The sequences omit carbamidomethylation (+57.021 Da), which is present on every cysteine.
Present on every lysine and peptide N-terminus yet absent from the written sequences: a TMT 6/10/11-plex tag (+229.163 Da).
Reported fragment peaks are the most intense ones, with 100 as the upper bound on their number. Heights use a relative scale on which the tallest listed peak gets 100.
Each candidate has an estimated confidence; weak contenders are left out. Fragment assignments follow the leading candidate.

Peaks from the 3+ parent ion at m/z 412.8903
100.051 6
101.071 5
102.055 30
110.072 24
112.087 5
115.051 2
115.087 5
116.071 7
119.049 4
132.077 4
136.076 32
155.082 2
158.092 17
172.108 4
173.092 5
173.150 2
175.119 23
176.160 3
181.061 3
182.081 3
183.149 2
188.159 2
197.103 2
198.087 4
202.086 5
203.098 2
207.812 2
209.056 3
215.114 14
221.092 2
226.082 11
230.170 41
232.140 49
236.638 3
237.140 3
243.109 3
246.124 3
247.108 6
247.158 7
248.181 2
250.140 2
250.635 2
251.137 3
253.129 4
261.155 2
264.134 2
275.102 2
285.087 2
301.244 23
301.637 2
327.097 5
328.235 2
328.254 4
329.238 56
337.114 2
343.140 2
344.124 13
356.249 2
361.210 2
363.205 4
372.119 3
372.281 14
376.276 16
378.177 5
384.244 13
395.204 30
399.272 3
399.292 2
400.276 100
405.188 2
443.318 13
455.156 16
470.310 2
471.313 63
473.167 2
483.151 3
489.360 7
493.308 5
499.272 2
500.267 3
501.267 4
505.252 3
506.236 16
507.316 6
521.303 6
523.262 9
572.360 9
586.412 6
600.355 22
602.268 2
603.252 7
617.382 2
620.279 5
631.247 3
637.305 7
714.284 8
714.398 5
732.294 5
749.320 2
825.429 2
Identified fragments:
175.119	y1+
232.140	y2+
395.204	y3+
523.262	y4+
637.305	y5+
329.238	b1+
400.276	b2+
471.313	b3+
600.355	b4+
714.398	b5+
158.092	y1-NH3+
215.114	y2-NH3+
378.177	y3-NH3+
505.252	y4-H2O+
506.236	y4-NH3+
620.279	y5-NH3+
749.320	y6-NH3+
825.429	b6-NH3+
301.244	a1+
372.281	a2+
443.318	a3+
572.360	a4+
221.092	YG internal
243.109	NQ internal
101.071	immonium Q
102.055	immonium E
112.087	immonium R-NH3
136.076	immonium Y
230.170	cleaved tag
Possible identities:
* VAAENQYGR, 99%
Formula: C50[13C]4H86N15[15N]O17; Calculated monoisotopic mass: 1235.6461 Da; Mass error: +2.4 ppm; Share of listed intensity explained: 66%; Backbone bonds with an ion: 8 of 8; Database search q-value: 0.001; Protein: Titin (Ttn, A2ASS6); Residues: 19172-19180; Species: Mus musculus; Order not shown by the fragments: none

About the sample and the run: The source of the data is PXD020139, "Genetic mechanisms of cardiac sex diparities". The sample comes from Mus musculus. Digestion: trypsin. Instrument: Q Exactive HF, HCD.